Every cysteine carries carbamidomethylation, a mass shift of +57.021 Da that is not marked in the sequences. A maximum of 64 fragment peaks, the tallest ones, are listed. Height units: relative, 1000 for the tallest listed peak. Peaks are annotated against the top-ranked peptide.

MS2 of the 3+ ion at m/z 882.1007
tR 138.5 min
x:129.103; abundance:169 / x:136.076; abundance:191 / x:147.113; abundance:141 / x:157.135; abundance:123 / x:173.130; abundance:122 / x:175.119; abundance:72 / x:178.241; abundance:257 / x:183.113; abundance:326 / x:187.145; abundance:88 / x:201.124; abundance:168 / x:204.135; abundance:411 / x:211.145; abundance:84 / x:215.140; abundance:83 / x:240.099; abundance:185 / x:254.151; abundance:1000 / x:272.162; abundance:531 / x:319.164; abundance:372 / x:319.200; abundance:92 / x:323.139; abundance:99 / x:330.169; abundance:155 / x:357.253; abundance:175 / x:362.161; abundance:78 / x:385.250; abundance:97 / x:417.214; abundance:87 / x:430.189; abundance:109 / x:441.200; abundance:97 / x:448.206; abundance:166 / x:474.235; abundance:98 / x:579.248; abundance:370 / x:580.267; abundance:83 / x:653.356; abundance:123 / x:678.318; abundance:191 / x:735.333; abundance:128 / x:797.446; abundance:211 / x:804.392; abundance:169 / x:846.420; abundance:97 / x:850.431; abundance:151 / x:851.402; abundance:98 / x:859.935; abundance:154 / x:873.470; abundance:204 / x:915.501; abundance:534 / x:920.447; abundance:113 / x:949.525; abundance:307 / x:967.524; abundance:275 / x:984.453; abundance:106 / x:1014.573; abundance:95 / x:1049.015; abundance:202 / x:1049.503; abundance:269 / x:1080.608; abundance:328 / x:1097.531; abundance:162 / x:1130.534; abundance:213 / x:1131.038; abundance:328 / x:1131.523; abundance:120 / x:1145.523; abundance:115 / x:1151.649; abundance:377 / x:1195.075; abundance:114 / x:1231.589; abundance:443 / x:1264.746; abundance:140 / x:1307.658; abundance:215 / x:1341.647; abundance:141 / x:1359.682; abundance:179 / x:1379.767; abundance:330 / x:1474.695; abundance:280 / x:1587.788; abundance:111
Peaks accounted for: y1 +K (147.113), y2 +G (204.135), y3 +N(deam) (319.164), y4 +E (448.206), y5 +M (579.248), y6 +V (678.318), y8 +EI (920.447), y11 +PVD (1231.589), y12 +K (1359.682), y13 +D (1474.695), y14 +L (1587.788), y15²⁺ +M (859.935), y19²⁺ (1049.015), y20²⁺ +Y (1130.534), b2 +LS (201.124), b3 +A (272.162), b4 +I (385.250), y1-H2O (129.103), y4-H2O (430.189), y15-NH3²⁺ (851.402), b2-H2O (183.113), b3-H2O (254.151), a2 (173.130), a4 (357.253), internal-PVDE (441.200), internal-PVDEIV (653.356), Imm-Y (136.076), y20²⁺ M+1 (1131.038)
Assignment: LSAIYGGTYMLDKPVDEIVMEN(deam)GK - near certain, 99%
Modifications: deamidation on N22
Chemical formula: C117H186N26O39S2
Precursor mass error: -0.3 ppm
Explained intensity: 53%
Backbone bonds with an ion: 16 of 23
Protein match: Rab GDP dissociation inhibitor (gdi-1, Q2V4S2)
Location: 242-265
Precursor neutral mass: 2643.280 Da
Residues the ladder does not order: L1-S2, G6-Y9, P14-D16, E17-I18

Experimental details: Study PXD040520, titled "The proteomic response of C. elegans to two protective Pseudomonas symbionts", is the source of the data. The analysed material came from Caenorhabditis elegans. Recorded for this sample: material: whole body; genotype: wild type; treatment: Pseudomonas lurida MYb11; time: 12 h post L4 (young adult); medium: peptone-free medium plates. Digestion enzyme: trypsin. Acquisition: HCD on Orbitrap Fusion Lumos.